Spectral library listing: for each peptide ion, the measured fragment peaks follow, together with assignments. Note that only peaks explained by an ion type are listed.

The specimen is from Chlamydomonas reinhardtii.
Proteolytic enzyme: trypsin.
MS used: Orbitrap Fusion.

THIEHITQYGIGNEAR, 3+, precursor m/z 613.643
136.076	27	imm Y
175.119	14	y1
211.119	10	a2
239.114	49	b2
246.156	21	y2
309.653	21	b5(2+)
380.192	19	HIE internal
407.714	20	b7-H2O(2+)
416.719	28	b7(2+)
471.744	33	b8-H2O(2+)
480.748	27	b8(2+)
489.240	13	y4
546.263	85	y5
562.280	13	b9(2+)
590.304	13	a5
590.790	22	b10(2+)
591.291	29	b10(2+) M+1
618.298	59	b5
659.348	18	y6
716.368	100	y7
731.383	25	b6
800.907	17	y14(2+)
832.432	11	b7
879.432	60	y8
990.466	11	y9-NH3
1007.486	12	y9
1091.512	10	y10-NH3
1108.540	16	y10
Probability correct: 99%

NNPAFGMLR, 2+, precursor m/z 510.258
120.081	7	imm F
141.102	10	PA-CO internal
169.097	13	PA internal
175.119	11	y1
201.098	8	a2
212.066	19	b2-NH3
229.093	21	b2
309.119	7	b3-NH3
396.215	51	y7(2+)
419.242	8	y3
476.264	23	y4
623.333	47	y5
694.370	40	y6
791.423	100	y7
Probability correct: 99%

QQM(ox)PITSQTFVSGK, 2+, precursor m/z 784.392
129.102	9	y1-H2O
204.134	12	y2
239.113	27	b2-H2O
240.097	48	b2-NH3
257.124	33	b2
291.165	63	y3
294.180	8	PIT-H2O internal
312.192	7	PIT internal
340.161	8	b3-CH4SO
386.149	22	b3-H2O
387.132	50	b3-NH3
390.233	14	y4
404.160	7	b3
537.305	8	y5
638.353	11	y6
775.386	43	precursor-H2O(2+)
775.869	9	precursor-NH3(2+)
853.441	27	y8
954.484	70	y9
1067.580	8	y10
1164.624	100	y11
1247.666	9	y12-CH4SO
Probability correct: 99%

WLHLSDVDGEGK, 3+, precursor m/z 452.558
110.071	16	imm H
129.102	30	y1-H2O
147.113	13	y1
159.092	42	imm W
186.124	12	y2-H2O
187.108	21	y2-NH3
204.134	48	y2
223.155	12	LH-CO internal
251.150	48	LH internal
315.166	13	y3-H2O
390.198	64	y4
437.229	27	b3
446.881	22	precursor-NH3(3+)
487.216	12	y5-H2O
505.225	100	y5
528.751	19	y10(2+)
550.313	13	b4
719.321	14	y7
752.372	26	b6
806.351	13	y8
919.437	13	y9
Probability correct: 99%

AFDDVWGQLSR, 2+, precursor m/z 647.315
120.081	22	imm F
175.119	11	y1
191.118	47	a2
219.112	20	b2
334.139	12	b3
378.128	14	FDD internal
449.166	25	b4
560.314	47	y5
746.393	100	y6
845.461	21	y7
960.487	22	y8
1075.513	31	y9
Probability correct: 99%